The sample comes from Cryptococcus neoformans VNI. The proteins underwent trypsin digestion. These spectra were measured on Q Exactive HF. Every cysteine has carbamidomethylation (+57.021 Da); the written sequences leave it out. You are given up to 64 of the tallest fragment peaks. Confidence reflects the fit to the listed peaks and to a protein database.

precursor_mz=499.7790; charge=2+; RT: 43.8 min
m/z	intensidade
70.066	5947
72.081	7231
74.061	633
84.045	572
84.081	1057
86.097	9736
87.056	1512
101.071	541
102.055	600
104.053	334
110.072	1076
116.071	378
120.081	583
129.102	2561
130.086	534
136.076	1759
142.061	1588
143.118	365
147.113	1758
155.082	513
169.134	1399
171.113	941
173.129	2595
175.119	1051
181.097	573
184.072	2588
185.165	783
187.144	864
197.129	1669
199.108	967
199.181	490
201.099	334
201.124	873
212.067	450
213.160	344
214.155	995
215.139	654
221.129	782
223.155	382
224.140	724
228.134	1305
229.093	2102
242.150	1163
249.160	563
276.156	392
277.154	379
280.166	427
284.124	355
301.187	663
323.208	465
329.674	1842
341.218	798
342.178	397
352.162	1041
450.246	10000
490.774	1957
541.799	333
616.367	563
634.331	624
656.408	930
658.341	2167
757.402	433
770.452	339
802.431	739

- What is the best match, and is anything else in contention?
  VPGEGGLIEK
P(correct): 0.99
Other candidates: n/a

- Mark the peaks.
  450.246 [y9++], 86.097 [imm. L/I], 72.081 [imm. V], 70.066 [imm. P], 129.102 [y1-H2O], 490.774 [precursor-H2O++], 147.113 [y1], 197.129 [b2], 169.134 [a2], 228.134 [internal-GGL], 84.081 [imm. K-NH3], 171.113 [internal-GL], 341.218 [internal-GGLI], 802.431 [y8], 102.055 [imm. E], 84.045 [imm. E-H2O], 616.367 [y6], 130.086 [y1-NH3], 155.082 [internal-PG], 276.156 [y2], 143.118 [internal-GL-CO], 284.124 [internal-PGE]

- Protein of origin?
  Survival factor 1 (CNAG_00356, J9VGM7), residues 357 to 366.